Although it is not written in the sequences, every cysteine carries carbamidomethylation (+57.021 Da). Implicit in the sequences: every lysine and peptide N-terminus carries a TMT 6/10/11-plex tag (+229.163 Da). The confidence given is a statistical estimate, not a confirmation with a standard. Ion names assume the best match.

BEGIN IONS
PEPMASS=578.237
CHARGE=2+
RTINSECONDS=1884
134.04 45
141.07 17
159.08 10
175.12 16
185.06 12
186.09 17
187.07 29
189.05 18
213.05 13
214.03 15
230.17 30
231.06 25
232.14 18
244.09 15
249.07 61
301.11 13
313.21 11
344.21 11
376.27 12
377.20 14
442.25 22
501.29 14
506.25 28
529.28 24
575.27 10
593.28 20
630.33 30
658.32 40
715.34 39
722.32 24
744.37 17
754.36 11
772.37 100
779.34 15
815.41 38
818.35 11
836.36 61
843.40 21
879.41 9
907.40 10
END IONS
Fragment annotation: 134.04 is y1 +D | 249.07 is y2 +D | 377.20 is b1 +M(ox) | 506.25 is b2 +E | 593.28 is b3 +S | 722.32 is b4 +E | 779.34 is b5 +G | 836.36 is b6 +G | 907.40 is b7 +A | 231.06 is y2-H2O | 442.25 is b2-CH4SO | 529.28 is b3-CH4SO | 575.27 is b3-H2O | 658.32 is b4-CH4SO | 715.34 is b5-CH4SO | 772.37 is b6-CH4SO | 818.35 is b6-H2O | 843.40 is b7-CH4SO | 879.41 is a7 | 186.09 is int. GGA | 244.09 is int. EGG | 301.11 is int. GGAD | 230.17 is whole tag
Candidates, best first:
- M(ox)ESEGGADD (0.99)
Molecular formula: C41[13C]4H71N10[15N]O22S; Matched intensity: 69%; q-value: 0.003; Termini: one end was not made by the enzyme; Order not shown by the fragments: none

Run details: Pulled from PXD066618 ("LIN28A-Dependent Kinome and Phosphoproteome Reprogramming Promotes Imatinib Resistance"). Organism of origin: Homo sapiens. Protein cleavage by trypsin. Mass spectrometer: Q Exactive Plus. Fragmentation method: HCD.